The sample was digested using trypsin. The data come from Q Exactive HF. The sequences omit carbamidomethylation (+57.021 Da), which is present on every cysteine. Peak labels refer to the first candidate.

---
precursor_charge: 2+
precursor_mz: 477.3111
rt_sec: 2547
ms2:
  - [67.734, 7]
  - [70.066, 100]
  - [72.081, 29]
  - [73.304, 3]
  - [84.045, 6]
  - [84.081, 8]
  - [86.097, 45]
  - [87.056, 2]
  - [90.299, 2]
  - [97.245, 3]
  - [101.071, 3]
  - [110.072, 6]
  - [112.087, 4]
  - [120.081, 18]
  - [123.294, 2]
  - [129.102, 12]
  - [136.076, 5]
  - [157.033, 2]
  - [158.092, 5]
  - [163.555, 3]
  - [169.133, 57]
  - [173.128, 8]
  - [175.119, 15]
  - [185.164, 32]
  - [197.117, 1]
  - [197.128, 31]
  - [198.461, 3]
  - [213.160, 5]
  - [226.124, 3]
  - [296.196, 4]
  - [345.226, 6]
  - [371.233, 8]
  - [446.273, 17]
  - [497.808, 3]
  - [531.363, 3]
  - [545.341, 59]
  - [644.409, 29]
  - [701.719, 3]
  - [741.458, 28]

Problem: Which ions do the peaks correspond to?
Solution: 70.066 -> imm. P, 545.341 -> y5, 169.133 -> internal VP-CO, 86.097 -> imm. L/I, 185.164 -> a2, 197.128 -> internal VP, 644.409 -> y6, 72.081 -> imm. V, 741.458 -> y7, 446.273 -> y4, 175.119 -> y1, 371.233 -> y7²⁺, 345.226 -> y3, 213.160 -> b2, 158.092 -> y1-NH3, 296.196 -> internal VPV, 112.087 -> imm. R-NH3

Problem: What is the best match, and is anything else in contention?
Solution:
* LVPVVTGIR | 0.99

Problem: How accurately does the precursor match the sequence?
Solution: That is an error of +0.7 ppm, since the calculated m/z is 477.3108.

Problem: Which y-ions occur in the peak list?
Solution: y1, y3, y4, y5, y6 and y7.